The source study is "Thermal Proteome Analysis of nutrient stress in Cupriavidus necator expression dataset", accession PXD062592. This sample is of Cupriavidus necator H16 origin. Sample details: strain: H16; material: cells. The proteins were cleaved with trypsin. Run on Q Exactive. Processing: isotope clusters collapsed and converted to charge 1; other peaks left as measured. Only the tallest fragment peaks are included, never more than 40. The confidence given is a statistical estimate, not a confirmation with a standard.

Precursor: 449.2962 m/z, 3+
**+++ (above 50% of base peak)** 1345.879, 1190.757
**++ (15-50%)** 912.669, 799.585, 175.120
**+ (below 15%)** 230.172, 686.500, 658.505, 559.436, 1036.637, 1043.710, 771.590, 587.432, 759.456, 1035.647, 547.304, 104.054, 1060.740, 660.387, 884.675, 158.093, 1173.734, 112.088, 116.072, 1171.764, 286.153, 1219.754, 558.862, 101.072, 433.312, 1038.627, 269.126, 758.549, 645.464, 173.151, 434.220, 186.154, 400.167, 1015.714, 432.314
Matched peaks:
* 175.120 = y1 +R
* 434.220 = y3 +MQ
* 547.304 = y4 +L
* 660.387 = y5 +I
* 759.456 = y6 +V
* 587.432 = b1 +[+229.1629]-K[+229.1629]
* 686.500 = b2 +V
* 799.585 = b3 +I
* 912.669 = b4 +L
* 1043.710 = b5 +M
* 1171.764 = b6 +Q
* 158.093 = y1-NH3
* 286.153 = y2-NH3
* 559.436 = a1
* 658.505 = a2
* 771.590 = a3
* 884.675 = a4
* 1015.714 = a5
* 1345.879 = precursor
* 101.072 = Q immonium
* 104.054 = M immonium
* 112.088 = R-NH3 immonium
* 230.172 = cleaved tag
Best match: [+229.1629]-K[+229.1629]VILMQR
Estimated probability: 99%
Modified residues: a TMT 6/10/11-plex tag on the N-terminus and a TMT 6/10/11-plex tag on K1 | Formula: C55[13C]8H114N14[15N]2O13S | Precursor error: -1.0 ppm | Intensity explained: 70% | From protein: CBS domain-containing protein (H16_A0062, Q0KFK7) | Location: 60-66 | Organism: Cupriavidus necator